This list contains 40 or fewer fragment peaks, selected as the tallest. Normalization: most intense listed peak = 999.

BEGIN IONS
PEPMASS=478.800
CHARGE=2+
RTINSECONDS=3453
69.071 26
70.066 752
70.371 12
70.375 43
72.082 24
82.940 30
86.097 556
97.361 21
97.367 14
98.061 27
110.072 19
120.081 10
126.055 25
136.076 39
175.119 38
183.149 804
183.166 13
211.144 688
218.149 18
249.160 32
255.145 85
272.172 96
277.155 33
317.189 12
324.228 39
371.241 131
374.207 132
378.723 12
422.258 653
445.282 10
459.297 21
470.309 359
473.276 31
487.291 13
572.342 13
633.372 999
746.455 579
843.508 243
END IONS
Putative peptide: IPLYVVPR
Estimated confidence: 99%
Elemental formula: C47H77N11O10; Theoretical neutral mass: 955.5855 Da; Explained intensity: 96%; Backbone bonds with an ion: 7 of 7; Species: Paracoccus denitrificans; Precursor neutral mass: 955.585 Da
Fragment ions:
P immonium	70.066
V immonium	72.082
L/I immonium	86.097
Y immonium	136.076
y1+	175.119
a2+	183.149
b2+	211.144
int(LY-CO)	249.160
y2-NH3+	255.145
y2+	272.172
int(LY)	277.155
y5++	317.189
b3+	324.228
y3+	371.241
int(PLY)	374.207
y7++	422.258
a4+	459.297
y4+	470.309
int(PLYV)	473.276
b4+	487.291
int(PLYVV)	572.342
y5+	633.372
y6+	746.455
y7+	843.508

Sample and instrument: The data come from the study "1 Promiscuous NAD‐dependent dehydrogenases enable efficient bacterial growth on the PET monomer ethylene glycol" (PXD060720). The sample was sourced from Paracoccus denitrificans SD1. The sample: material: cells. Cleaved with trypsin. Instrument: Orbitrap Exploris 480 (fragmentation by HCD).